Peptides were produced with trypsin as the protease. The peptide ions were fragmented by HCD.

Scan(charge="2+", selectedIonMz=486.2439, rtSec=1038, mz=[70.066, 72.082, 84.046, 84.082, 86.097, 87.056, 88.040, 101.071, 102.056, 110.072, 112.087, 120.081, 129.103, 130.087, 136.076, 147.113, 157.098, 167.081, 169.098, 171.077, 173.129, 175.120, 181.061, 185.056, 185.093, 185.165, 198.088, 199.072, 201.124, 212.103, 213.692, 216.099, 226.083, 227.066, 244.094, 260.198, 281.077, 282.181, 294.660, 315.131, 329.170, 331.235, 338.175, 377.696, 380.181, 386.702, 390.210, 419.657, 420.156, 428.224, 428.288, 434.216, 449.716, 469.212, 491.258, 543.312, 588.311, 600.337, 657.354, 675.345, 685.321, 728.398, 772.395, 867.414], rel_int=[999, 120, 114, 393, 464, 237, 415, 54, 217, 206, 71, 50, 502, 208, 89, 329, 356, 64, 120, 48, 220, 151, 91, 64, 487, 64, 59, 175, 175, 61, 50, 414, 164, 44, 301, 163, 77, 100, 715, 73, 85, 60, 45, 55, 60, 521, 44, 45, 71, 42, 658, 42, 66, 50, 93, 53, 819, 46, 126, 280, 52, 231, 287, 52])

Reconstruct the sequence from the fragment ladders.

The precursor's neutral mass is 970.473 Da, given m/z 486.2439 and charge 2+.

y series, reading in from the C-terminus, initial value water plus a proton (19.018):
y1 147.113: +128.095 = K
y2 260.198: +113.085 = L/I
y3 331.235: +71.037 = A
y4 428.288: +97.053 = P
y5 543.312: +115.024 = D
y6 657.354: +114.042 = N
y7 728.398: +71.044 = A
From the last y ion up to MH+: 243.08 = possibly D + Q, or E + N, or G + W (order not shown)

b ladder, read from the N-terminal end, beginning with a proton (1.007):
b2 244.094: +243.087 = possibly D + Q, or E + N, or G + W (order not shown)
b3 315.131: +71.037 = A

So far the sequence reads {243.087}ANDPALK, with masses in place of the unread parts. L is written for L/I.

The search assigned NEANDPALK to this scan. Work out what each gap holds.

NE accounts for the 243.087 gap (calc. 243.086).
The whole peptide comes to 970.472 Da, against 970.473 measured.

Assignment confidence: 0.99
What each peak is: {"70.066": "imm. P", "84.046": "imm. E-H2O", "84.082": "imm. K-NH3", "86.097": "imm. L/I", "87.056": "a1", "88.040": "imm. D", "102.056": "imm. E", "129.103": "y1-H2O", "130.087": "y1-NH3", "147.113": "y1", "216.099": "a2", "226.083": "b2-H2O", "227.066": "b2-NH3", "244.094": "b2", "260.198": "y2", "282.181": "int(PAL)", "315.131": "b3", "331.235": "y3", "428.288": "y4", "543.312": "y5", "657.354": "y6", "728.398": "y7"}
Probable second peptide in the scan: LSPSPTSQR (2+), giving y1 175.120, b2 201.124, y3 390.210, y4 491.258, y5 588.311, y6 675.345, y7 772.395